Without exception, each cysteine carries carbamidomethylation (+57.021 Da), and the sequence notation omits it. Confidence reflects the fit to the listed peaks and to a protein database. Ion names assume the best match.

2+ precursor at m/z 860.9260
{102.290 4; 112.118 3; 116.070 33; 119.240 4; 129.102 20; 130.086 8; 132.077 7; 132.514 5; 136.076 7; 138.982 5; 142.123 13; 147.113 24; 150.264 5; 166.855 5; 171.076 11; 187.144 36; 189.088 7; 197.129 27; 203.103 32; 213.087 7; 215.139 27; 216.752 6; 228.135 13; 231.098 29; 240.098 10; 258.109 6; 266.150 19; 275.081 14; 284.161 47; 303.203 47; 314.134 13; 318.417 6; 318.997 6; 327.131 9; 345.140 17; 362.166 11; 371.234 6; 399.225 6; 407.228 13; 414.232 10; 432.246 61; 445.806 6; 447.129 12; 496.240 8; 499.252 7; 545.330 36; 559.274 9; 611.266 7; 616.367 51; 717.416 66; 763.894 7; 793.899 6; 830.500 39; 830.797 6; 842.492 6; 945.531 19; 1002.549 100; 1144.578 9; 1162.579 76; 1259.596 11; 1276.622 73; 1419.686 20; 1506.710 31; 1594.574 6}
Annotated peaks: 147.113: y1, 303.203: y3, 432.246: y4, 545.330: y5, 616.367: y6, 717.416: y7, 830.500: y8, 945.531: y9, 1002.549: y10, 1162.579: y11, 1276.622: y12, 1419.686: y13, 1506.710: y14, 215.139: b2, 559.274: b5, 129.102: y1-H2O, 130.086: y1-NH3, 414.232: y4-H2O, 1144.578: y11-H2O, 1259.596: y12-NH3, 197.129: b2-H2O, 284.161: b3-H2O, 187.144: a2, 171.076: TS-H2O internal, 189.088: TS internal, 203.103: SE[Methyl]-CO internal, 213.087: SE[Methyl]-H2O internal, 231.098: SE[Methyl] internal, 240.098: E[Methyl]N-H2O internal, 258.109: E[Methyl]N internal, 275.081: NC internal, 327.131: SE[Methyl]N-H2O internal, 345.140: SE[Methyl]N internal, 399.225: IEGV internal, 447.129: NCGD internal
First choice: ITSE[Methyl]NCGDLTAIEGVK, probability 0.90
Chemical formula: C71H121N19O28S; Backbone bonds with an ion: 13 of 15; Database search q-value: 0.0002; Order taken from the database: I1-T2, G14-V15

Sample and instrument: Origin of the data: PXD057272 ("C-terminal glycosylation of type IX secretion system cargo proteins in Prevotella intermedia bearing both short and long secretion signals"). The sample was sourced from Prevotella intermedia ATCC 25611 = DSM 20706. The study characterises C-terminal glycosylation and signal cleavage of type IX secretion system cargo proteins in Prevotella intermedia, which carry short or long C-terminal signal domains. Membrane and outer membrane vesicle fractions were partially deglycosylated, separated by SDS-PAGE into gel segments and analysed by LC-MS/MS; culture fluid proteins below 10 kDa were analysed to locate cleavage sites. Experimental condition: strain: ATCC 25611; medium: brain-heart infusion and tryptic soy broth with hemin, vitamin K and cysteine; time: 24 h growth. Enzyme used for proteolysis: trypsin. Run on Orbitrap Fusion Lumos.